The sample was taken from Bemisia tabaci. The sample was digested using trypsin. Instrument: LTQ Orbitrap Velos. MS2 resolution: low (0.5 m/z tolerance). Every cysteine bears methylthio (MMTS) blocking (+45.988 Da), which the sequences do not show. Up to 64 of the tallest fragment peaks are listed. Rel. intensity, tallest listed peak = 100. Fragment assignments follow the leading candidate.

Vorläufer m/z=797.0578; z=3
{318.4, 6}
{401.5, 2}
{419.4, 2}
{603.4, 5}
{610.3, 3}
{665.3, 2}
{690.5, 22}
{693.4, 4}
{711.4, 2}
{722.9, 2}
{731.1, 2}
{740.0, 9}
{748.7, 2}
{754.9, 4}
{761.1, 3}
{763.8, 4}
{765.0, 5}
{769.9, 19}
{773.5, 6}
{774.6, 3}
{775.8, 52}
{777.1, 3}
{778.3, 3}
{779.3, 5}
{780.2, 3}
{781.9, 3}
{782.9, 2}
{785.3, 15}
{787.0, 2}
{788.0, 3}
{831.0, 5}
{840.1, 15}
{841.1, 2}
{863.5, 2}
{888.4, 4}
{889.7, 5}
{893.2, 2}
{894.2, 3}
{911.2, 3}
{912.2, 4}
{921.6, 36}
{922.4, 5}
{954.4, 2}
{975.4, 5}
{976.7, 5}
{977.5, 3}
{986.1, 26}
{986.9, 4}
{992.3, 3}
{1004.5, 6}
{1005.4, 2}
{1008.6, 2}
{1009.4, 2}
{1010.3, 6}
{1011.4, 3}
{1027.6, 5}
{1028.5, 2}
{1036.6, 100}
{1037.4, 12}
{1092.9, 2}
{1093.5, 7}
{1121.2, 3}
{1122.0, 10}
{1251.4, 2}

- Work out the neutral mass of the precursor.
  M = (m/z − 1.00728) × 3 = 2388.152 Da.

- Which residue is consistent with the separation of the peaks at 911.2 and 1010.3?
  The step is 99.1; valine (V) has residue mass 99.1 and matches it.

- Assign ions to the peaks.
  603.4 -> y5; 773.5 -> y7; 888.4 -> y8; 975.4 -> y9; 1251.4 -> y11; 690.5 -> y12++; 740.0 -> y13++; 775.8 -> y14++; 840.1 -> y15++; 921.6 -> y16++; 986.1 -> y17++; 1036.6 -> y18++; 711.4 -> b6; 911.2 -> b8; 1010.3 -> b9; 1122.0 -> b20++ or y20++; 774.6 -> y7 isotope; 1011.4 -> b9 isotope

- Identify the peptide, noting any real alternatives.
  - M[Oxidation]GLTEYEAVKEM[Oxidation]SDGITELIK - 99%